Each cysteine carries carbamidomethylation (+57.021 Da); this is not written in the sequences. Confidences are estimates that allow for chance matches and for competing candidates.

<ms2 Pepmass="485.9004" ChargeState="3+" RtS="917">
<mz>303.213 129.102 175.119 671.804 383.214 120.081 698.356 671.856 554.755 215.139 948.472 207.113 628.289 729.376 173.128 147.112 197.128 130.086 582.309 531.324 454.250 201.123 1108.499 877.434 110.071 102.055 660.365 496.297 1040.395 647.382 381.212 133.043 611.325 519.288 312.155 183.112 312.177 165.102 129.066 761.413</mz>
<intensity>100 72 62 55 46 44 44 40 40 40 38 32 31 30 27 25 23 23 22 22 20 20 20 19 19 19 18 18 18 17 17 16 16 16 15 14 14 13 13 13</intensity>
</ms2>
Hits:
1. ISFCADDKTDKR: very strong
PTMs: only the fixed ones
Formula: C60H98N18O22S
Precursor mass error: -2.1 ppm
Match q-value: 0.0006
Protein: PTB domain-containing engulfment adapter protein 1 (GULP1, Q9UBP9)
Location: 98-109
Residues whose order the peaks leave open: T9-D10
Assignments:
mz,ion
120.081,imm. F
133.043,imm. C(cam)
173.128,a2
175.119,y1
183.112,b2-H2O
201.123,b2
303.213,y2
519.288,y4
554.755,y9²⁺
628.289,y10²⁺
647.382,y5
671.804,y11²⁺
877.434,y7
948.472,y8
1108.499,y9

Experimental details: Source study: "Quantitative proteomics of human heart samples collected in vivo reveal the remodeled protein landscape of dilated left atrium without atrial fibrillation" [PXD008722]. In terms of species, the sample is from Homo sapiens. Recorded for this sample: material: right atrium biopsy; clinical group: mitral valve regurgitation; fraction: 2. Digestion enzyme: trypsin. Spectra were acquired by HCD fragmentation; the instrument was Q Exactive.